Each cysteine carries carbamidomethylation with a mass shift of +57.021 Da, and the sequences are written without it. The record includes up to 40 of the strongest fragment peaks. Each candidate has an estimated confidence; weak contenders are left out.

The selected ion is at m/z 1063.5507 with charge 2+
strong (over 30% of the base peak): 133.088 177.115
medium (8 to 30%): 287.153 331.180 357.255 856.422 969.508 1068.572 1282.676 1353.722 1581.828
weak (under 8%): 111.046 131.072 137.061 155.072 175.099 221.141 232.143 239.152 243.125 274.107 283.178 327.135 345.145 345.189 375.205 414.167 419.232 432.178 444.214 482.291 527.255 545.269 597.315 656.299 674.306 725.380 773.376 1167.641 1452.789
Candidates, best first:
  GTDSAIEVADVVLMQDHLGR	95%
Calculated mass: 2125.0474 Da | Mass error: +18.6 ppm | Bond coverage: 14 of 19 | Precursor neutral mass: 2125.087 Da
Ions assigned: y2 (232.143); b3 (274.107); b5-18 (414.167); b5 (432.178); y4 (482.291); b6-18 (527.255); b6 (545.269); y5 (597.315); b7-18 (656.299); b7 (674.306); y6 (725.380); b8 (773.376); y7 (856.422); y8 (969.508); y9 (1068.572); y10 (1167.641); y11 (1282.676); y12 (1353.722); y13 (1452.789); y14 (1581.828)

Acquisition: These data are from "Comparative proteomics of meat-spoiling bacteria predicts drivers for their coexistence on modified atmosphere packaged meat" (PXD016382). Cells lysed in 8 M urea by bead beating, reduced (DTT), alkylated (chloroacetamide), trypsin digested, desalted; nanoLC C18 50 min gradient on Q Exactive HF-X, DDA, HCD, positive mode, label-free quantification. The proteins were cleaved with trypsin. Recorded with HCD fragmentation (instrument: Q Exactive HF-X).